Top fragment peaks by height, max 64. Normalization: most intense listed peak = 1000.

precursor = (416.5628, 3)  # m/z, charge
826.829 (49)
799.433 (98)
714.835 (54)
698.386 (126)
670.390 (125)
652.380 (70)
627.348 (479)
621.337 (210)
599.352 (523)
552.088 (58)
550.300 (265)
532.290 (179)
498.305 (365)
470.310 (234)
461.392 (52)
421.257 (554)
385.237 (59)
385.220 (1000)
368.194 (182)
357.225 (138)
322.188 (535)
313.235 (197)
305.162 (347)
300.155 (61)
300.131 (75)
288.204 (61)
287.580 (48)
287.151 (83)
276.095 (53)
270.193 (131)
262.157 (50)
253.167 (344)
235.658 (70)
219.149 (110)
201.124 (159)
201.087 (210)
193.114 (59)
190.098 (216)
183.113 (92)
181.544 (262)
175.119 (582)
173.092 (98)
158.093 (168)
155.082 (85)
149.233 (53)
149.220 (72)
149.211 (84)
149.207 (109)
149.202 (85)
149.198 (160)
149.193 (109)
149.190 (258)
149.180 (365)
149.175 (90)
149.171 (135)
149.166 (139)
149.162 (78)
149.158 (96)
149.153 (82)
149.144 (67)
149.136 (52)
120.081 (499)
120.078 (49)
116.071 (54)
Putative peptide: IRDLEAEVFR
Probability correct: 99%
Molecular formula: C55H90N16O17; Precursor error: -0.3 ppm; Explained intensity: 64%; Cleavages seen: 8 of 9; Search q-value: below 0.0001; Protein match: Neurabin-1 (Ppp1r9a, H3BJD6)
Fragment annotation: imm F (120.081), y1-17 (158.093), EA-28 internal (173.092), y1 (175.119), b3^2 (193.114), EA internal (201.087), b2-17 (253.167), b2 (270.193), AEV internal (300.155), y2-17 (305.162), y2 (322.188), a3 (357.225), b3-17 (368.194), b3 (385.220), y3 (421.257), a4 (470.310), b4 (498.305), y4-18 (532.290), y4 (550.300), a5 (599.352), y5 (621.337), b5 (627.348), a6 (670.390), b6 (698.386)

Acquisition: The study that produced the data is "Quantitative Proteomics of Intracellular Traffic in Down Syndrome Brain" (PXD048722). The sample was prepared from Mus musculus. The sample: strain: Ts65Dn x B6C3F1 offspring; material: cerebral cortex synaptic fraction; extract: Triton-insoluble synaptic fraction. Digest: trypsin. MS used: Orbitrap Fusion.